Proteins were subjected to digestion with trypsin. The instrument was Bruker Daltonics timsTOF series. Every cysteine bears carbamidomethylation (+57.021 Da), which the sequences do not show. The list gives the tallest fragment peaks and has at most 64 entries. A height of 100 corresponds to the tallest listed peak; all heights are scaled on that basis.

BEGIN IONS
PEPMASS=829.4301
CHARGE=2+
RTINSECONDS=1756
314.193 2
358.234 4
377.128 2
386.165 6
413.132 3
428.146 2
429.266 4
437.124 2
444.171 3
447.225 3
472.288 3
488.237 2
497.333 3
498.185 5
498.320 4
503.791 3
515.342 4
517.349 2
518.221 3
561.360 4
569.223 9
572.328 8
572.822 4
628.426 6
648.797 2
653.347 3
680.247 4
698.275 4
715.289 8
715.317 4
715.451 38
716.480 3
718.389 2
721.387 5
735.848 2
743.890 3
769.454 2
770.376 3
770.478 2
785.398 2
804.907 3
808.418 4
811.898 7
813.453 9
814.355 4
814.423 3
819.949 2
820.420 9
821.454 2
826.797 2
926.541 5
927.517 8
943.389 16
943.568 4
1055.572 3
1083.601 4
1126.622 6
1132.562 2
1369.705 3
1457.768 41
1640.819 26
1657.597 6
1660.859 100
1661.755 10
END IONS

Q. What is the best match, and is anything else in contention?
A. AEANEAELDSILARR, 99%

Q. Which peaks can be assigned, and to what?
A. 314.193: y2-NH3, 386.165: b4, 444.171: int. EANE, 472.288: y8²⁺, 497.333: y4-H2O, 498.185: b5-NH3, 498.320: y4-NH3, 515.342: y4, 569.223: b6-NH3, 572.328: y10²⁺, 628.426: y5, 715.289: b7, 715.451: y6, 785.398: y14-NH3²⁺, 813.453: y7-NH3, 820.420: p-H2O²⁺, 926.541: y8-NH3, 943.568: y8, 1126.622: y10-NH3, 1369.705: y12-NH3, 1457.768: y13

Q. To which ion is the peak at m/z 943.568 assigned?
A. m/z 943.568 corresponds to y8, i.e. the last 8 residues (LDSILARR), charge 1+.

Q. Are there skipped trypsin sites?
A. 1, after R14.